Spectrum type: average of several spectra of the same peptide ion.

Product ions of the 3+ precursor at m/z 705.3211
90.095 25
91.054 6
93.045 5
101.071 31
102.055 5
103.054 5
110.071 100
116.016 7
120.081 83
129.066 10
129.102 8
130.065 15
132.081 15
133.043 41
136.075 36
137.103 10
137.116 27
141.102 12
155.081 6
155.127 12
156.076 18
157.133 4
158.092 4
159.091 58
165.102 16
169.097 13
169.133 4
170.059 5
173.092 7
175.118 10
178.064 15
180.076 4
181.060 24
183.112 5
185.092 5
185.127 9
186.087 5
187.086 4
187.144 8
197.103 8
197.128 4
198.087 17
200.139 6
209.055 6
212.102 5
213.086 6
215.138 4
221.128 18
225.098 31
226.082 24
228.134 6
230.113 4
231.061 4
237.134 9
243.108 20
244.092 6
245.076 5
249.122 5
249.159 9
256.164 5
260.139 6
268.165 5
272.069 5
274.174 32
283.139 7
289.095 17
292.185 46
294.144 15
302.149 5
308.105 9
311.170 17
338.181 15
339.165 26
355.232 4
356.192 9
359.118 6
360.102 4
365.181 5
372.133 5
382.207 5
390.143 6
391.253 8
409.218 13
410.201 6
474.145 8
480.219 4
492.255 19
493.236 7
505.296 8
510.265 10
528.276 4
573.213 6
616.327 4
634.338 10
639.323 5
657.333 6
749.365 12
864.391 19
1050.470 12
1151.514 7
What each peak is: 155.127 -> y(1) +K[Label:13C(6)15N(2)], 292.185 -> y(2) +H, 391.253 -> y(3) +V, 505.296 -> y(4) +N, 634.338 -> y(5) +E, 749.365 -> y(6) +D, 864.391 -> y(7) +D, 1050.470 -> y(8) +W, 1151.514 -> y(9) +T, 243.108 -> b(2) +QN, 356.192 -> b(3) +L, 528.276 -> b(5) +AT, 137.116 -> y(1)-18, 274.174 -> y(2)-18, 616.327 -> y(5)-18, 225.098 -> b(2)-18, 226.082 -> b(2)-17, 338.181 -> b(3)-18, 339.165 -> b(3)-17, 409.218 -> b(4)-18, 410.201 -> b(4)-17, 510.265 -> b(5)-18, 657.333 -> b(6)-18, 101.071 -> a(1), 155.081 -> int AT-18, 157.133 -> int LA-28, 173.092 -> int AT, 185.127 -> int LA, 200.139 -> int NL-28, 212.102 -> int QT-18, 221.128 -> int TF-28, 228.134 -> int NL, 230.113 -> int QT, 231.061 -> int DD, 237.134 -> int VH, 244.092 -> int EN, 245.076 -> int DE, 249.122 -> int TF, 289.095 -> int C[Carbamidomethyl]Q, 308.105 -> int FC[Carbamidomethyl], 359.118 -> int DEN, 360.102 -> int DDE, 372.133 -> int C[Carbamidomethyl]QT-18, 390.143 -> int C[Carbamidomethyl]QT, 474.145 -> int DDEN, 480.219 -> int ENVH, 102.055 -> Imm-E, 110.071 -> Imm-H, 120.081 -> Imm-F, 133.043 -> Imm-C(cam), 159.091 -> Imm-W
Leading candidate: QNLATFC[Carbamidomethyl]QTWDDENVHK[Label:13C(6)15N(2)]
Confidence: very strong
Chemical formula: C84[13C]6H132N24[15N]2O31S
Backbone bonds with an ion: 12 of 16

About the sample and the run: Organism: Escherichia coli. Fragmented by HCD.